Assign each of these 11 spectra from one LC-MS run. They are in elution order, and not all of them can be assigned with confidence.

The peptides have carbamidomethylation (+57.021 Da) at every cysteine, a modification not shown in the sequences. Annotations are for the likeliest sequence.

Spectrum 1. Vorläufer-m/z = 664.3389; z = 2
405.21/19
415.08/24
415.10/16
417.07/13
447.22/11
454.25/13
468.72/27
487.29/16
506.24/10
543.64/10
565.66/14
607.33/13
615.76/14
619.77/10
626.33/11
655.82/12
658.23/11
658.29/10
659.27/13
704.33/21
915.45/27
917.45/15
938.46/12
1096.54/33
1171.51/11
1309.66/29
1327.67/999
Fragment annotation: 704.33: y7, 405.21: b8²⁺, 1096.54: b11 +TAD, 607.33: b6-NH3, 447.22: b9-NH3²⁺, 655.82: parent-NH3²⁺, 1327.67: parent
Hits: {"RAPIADNATADGR": "likely, 70%"}

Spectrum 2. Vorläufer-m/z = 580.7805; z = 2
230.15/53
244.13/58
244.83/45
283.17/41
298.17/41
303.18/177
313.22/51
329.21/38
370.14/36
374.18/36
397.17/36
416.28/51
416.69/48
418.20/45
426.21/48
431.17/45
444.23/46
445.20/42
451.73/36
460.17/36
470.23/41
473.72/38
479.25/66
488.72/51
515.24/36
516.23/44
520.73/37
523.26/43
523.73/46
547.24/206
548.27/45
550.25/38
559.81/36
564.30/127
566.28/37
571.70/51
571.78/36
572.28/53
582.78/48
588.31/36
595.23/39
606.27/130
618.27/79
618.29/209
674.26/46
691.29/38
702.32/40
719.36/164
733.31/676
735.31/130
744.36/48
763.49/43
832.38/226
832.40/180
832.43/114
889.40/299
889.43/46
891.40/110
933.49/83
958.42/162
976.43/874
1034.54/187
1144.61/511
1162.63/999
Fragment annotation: 303.18: y2 +QR, 418.20: y3 +D, 547.24: y4 +E, 618.29: y5 +A, 733.31: y6 +D, 832.38: y7 +V, 416.69: y7²⁺, 889.40: y8 +G, 445.20: y8²⁺, 976.43: y9 +S, 488.72: y9²⁺, 958.42: y9-H2O, 571.78: parent-H2O²⁺, 244.13: internal SGV
Hits: {"ALSGVDAEDQR": "confident, 99%"}
Modified residues: none
Theoretical neutral mass: 1159.5469 Da
Intensity explained: 41%
Peptide ends: one end was not made by the enzyme

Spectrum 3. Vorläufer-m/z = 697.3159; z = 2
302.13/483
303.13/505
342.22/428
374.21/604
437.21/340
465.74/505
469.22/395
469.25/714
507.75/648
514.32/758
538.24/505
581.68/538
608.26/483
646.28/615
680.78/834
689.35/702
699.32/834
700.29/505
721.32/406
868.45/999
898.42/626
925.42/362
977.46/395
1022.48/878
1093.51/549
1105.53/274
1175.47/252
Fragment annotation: 302.13: y3 +PGE, 721.32: y7, 925.42: y9 +GF, 1022.48: y10 +P, 469.22: b4, 898.42: b8, 538.24: b10-NH3²⁺
Hits: {"AYHPGFPQGHPGE": "likely, 65%"}

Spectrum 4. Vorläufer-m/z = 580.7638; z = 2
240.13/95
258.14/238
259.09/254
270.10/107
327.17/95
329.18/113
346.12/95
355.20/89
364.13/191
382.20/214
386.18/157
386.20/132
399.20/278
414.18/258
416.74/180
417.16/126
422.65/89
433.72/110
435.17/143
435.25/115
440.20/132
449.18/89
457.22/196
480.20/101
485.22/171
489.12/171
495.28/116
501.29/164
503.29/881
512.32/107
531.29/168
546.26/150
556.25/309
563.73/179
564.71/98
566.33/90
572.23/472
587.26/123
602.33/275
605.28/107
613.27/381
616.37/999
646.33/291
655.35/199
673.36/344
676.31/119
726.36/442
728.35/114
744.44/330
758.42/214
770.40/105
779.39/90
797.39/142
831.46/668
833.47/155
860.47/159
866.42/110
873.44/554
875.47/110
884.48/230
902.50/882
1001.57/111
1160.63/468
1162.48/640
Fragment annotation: 364.13: y3 +SEE, 435.17: y4 +A, 676.31: y7 +AGL, 556.25: b6, 613.27: b7 +G, 726.36: b8 +L, 797.39: b9 +A, 259.09: y2-H2O, 346.12: y3-H2O, 417.16: y4-H2O, 587.26: y6-H2O, 779.39: b9-H2O
Hits: {"ACGPVAGLASEE": "probable, 90%"}
Modified residues: only the fixed ones
Theoretical neutral mass: 1159.5179 Da
Intensity explained: 16%
Peptide ends: one end was not made by the enzyme

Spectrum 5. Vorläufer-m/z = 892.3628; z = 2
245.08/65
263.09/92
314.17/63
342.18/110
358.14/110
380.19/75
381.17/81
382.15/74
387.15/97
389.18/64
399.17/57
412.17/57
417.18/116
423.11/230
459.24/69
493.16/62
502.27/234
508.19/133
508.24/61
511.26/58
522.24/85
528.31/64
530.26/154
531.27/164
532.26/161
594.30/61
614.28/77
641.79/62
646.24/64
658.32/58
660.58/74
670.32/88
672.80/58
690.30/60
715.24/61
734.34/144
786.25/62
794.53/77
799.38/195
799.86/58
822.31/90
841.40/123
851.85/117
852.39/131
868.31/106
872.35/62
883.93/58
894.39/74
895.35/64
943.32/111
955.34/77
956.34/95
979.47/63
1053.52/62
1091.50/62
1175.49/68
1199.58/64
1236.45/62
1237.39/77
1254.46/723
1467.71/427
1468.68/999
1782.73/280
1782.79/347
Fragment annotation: 263.09: y2 +DE, 423.11: y3 +C, 868.31: y7, 955.34: y8 +S, 1254.46: y11 +PSD, 417.18: b4, 530.26: b5 +I, 1175.49: b11, 245.08: y2-H2O, 1236.45: y11-H2O, 399.17: b4-H2O, 342.18: internal MPI, 646.24: internal PSDSMQ
Hits: {"STMPIPSDSMQSVCDE": "probable, 90%"}
Modified residues: only the fixed ones
Theoretical neutral mass: 1782.7110 Da
Intensity explained: 24%
Peptide ends: one end was not made by the enzyme

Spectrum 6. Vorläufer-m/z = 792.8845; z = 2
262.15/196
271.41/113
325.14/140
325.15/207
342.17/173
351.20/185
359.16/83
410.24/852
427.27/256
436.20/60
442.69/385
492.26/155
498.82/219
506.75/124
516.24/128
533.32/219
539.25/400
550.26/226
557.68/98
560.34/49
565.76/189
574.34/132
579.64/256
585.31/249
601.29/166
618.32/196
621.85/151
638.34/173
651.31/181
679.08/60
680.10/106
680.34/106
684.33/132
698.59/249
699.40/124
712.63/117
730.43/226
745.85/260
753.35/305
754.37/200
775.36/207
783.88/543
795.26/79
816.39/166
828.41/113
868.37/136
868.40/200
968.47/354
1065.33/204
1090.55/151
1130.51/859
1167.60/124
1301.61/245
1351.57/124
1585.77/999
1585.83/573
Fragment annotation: 262.15: y2 +SR, 539.25: y4 +YN, 638.34: y5 +V, 753.35: y6 +D, 868.37: y7 +D, 1130.51: y9 +YV, 565.76: y9²⁺, 342.17: b4, 618.32: b6 +IY, 359.16: y3-NH3, 325.15: b4-NH3, 601.29: b6-NH3, 783.88: parent-H2O²⁺
Hits: {"QGVGIYVDDVYNSR": "confident, 99%"}
Modified residues: none
Theoretical neutral mass: 1583.7580 Da
Intensity explained: 28%
Peptide ends: one end was not made by the enzyme

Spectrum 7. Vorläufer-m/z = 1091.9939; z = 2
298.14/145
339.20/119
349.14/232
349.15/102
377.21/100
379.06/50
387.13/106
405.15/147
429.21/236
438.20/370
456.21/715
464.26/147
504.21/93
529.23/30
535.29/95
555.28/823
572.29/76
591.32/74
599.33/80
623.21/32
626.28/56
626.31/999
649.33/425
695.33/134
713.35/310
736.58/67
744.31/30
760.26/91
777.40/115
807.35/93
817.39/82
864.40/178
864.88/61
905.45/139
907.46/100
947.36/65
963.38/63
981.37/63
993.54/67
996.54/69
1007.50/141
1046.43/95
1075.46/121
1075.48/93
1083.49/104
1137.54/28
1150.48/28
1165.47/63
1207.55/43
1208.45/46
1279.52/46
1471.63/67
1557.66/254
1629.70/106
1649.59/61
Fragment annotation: 464.26: y4, 535.29: y5 +A, 649.33: y6 +N, 777.40: y7 +Q, 905.45: y8 +Q, 1137.54: y10 +MT, 1557.66: y14, 864.40: y16²⁺ +VA, 298.14: b3 +Q(-nh3)VS, 456.21: b5 +SA, 555.28: b6 +V, 626.31: b7 +A, 713.35: b8 +S, 1046.43: b11 +MDS, 1207.55: y11-NH3, 438.20: b5-H2O, 695.33: b8-H2O, 1083.49: parent-NH3²⁺
Hits: {"Q(-nh3)VSSAVASMDSMTQQNASMVK": "likely, 70%"}

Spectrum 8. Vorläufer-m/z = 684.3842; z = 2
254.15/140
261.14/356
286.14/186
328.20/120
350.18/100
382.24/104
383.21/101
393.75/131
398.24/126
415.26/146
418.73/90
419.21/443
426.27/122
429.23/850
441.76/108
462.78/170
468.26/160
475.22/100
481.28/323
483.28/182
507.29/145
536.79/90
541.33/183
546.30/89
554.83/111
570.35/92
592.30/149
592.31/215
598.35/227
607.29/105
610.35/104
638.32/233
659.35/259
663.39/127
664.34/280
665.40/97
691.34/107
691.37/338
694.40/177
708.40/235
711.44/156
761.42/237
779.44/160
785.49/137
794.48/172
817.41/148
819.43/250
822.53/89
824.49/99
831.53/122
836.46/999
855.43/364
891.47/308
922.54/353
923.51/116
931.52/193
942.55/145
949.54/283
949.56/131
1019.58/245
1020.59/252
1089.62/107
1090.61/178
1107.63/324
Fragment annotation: 261.14: y2 +LE, 419.21: y4 +AS, 426.27: b4, 483.28: b5 +G, 708.40: b8 +PGA, 779.44: b9 +A, 836.46: b10 +G, 949.54: b11 +I, 1020.59: b12 +A, 1107.63: b13 +S, 691.37: b8-NH3, 761.42: b9-H2O, 819.43: b10-NH3, 1089.62: b13-H2O, 1090.61: b13-NH3
Hits: {"VVLNGPGAAGIASLE": "probable, 90%"}
Modified residues: none
Theoretical neutral mass: 1366.7456 Da
Intensity explained: 34%
Peptide ends: one end was not made by the enzyme

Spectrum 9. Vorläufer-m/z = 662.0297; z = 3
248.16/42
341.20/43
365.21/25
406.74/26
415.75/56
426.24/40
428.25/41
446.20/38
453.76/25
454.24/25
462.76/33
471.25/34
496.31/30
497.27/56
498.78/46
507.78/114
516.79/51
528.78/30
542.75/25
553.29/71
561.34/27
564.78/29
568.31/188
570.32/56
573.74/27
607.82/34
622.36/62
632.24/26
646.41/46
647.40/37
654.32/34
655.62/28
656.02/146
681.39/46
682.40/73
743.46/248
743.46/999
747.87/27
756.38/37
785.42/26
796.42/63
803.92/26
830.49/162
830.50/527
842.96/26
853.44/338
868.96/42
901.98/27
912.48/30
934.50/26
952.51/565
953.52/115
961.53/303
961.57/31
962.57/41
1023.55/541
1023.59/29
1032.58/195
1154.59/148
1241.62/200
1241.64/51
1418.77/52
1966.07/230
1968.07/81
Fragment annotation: 248.16: y2 +TK, 646.41: y6, 743.46: y7 +P, 830.50: y8 +S, 415.75: y8²⁺, 961.53: y9 +M, 1032.58: y10 +A, 516.79: y10²⁺, 497.27: b5, 568.31: b6 +A, 681.39: b7 +I, 341.20: b7²⁺, 796.42: b8 +D, 853.44: b9 +G, 952.51: b10 +V, 1023.55: b11 +A, 1154.59: b12 +M, 1241.62: b13 +S, 868.96: b18²⁺, 406.74: y8-H2O²⁺, 507.78: y10-H2O²⁺, 934.50: b10-H2O, 656.02: parent-H2O³⁺, 496.31: internal PATLL
Hits: {"KGDPVAIDGVAMSPATLLTK": "confident, 99%"}
Modified residues: none
Theoretical neutral mass: 1983.0711 Da
Intensity explained: 69%
Peptide ends: one end was not made by the enzyme

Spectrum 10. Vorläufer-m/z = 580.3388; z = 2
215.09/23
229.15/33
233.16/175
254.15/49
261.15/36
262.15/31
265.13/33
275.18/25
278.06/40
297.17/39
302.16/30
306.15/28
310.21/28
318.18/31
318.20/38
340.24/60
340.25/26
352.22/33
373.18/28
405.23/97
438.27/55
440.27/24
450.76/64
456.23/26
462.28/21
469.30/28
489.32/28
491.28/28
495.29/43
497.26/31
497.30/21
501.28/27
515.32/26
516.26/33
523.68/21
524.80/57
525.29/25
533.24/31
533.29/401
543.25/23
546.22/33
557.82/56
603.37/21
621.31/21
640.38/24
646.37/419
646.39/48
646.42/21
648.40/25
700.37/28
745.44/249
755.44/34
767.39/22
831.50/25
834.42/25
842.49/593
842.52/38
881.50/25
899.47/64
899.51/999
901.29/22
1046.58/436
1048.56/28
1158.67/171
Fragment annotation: 405.23: y3 +MVR, 533.29: y4 +Q, 646.37: y5 +L, 745.44: y6 +V, 842.49: y7 +P, 899.51: y8 +G, 1046.58: y9 +F, 261.15: b2 +IF, 318.18: b3 +G, 755.44: b7, 516.26: y4-NH3, 233.16: a2, 254.15: internal GPV
Hits: {"IFGPVLQMVR": "confident, 99%"}
Modified residues: none
Theoretical neutral mass: 1158.6583 Da
Intensity explained: 67%
Peptide ends: one end was not made by the enzyme

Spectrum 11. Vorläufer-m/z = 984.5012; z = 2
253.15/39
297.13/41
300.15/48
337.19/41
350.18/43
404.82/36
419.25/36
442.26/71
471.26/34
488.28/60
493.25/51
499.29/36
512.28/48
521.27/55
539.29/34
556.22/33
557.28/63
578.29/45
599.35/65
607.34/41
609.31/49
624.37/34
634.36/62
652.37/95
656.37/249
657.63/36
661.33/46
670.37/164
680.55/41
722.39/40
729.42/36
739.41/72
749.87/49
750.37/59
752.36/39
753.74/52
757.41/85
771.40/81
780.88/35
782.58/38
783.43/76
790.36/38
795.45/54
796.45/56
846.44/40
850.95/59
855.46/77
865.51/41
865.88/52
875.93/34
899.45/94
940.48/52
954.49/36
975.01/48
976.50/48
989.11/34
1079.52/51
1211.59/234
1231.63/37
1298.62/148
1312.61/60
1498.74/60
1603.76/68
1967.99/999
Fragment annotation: 488.28: y4, 656.37: y6 +PA, 771.40: y7 +D, 1211.59: y11, 1298.62: y12 +S, 1498.74: y14 +SL, 749.87: y14²⁺, 557.28: b6, 670.37: b7 +L, 757.41: b8 +S, 1312.61: b13, 471.26: y4-NH3, 940.48: y18-NH3²⁺, 539.29: b6-H2O, 652.37: b7-H2O, 739.41: b8-H2O, 729.42: a8, 1967.99: parent, 556.22: internal PDDLD, 750.37: y14²⁺ 13C
Hits: {"ATSPLSLSPDDLDPAAIER": "probable, 90%"}
Modified residues: none
Theoretical neutral mass: 1966.9848 Da
Intensity explained: 56%
Peptide ends: one end was not made by the enzyme

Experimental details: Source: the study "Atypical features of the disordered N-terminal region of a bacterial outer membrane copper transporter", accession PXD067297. The sample was sourced from Caulobacter vibrioides NA1000. Periplasmic/OM extraction with Zwittergent, FASP digestion with trypsin or trypsin/Glu-C, nanoElute C18 column, timsTOF Pro PASEF, Mascot search. Sample conditions: strain: NA1000; medium: PYE. The peptides result from digestion with trypsin. Instrument: timsTOF Pro.